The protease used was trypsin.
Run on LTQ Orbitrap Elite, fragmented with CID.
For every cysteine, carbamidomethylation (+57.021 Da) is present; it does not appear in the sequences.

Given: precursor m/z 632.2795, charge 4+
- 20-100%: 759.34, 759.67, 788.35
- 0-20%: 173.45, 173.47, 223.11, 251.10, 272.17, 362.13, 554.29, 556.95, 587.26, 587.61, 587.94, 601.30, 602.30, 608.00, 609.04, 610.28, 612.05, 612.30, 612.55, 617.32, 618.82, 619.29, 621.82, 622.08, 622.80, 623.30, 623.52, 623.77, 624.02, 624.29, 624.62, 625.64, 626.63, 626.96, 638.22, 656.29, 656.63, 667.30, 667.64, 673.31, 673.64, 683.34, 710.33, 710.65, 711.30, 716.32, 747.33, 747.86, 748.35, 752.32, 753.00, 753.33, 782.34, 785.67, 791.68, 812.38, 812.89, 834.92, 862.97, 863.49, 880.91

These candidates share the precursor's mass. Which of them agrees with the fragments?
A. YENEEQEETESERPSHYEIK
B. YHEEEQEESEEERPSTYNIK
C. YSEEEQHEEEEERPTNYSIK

C fits best.

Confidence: 0.99
Peak annotations: 223.11 is a2; 251.10 is b2; 362.13 is b3-H2O; 554.29 is y9^2; 587.61 is y14^3; 587.94 is y14^3 iso1; 618.82 is y10^2; 673.31 is y16^3; 673.64 is y16^3 iso1; 683.34 is y11^2; 716.32 is y17^3; 747.86 is y12^2; 759.34 is y18^3; 759.67 is y18^3 iso1; 788.35 is y19^3; 812.38 is y13^2; 812.89 is y13^2 iso1; 880.91 is y14^2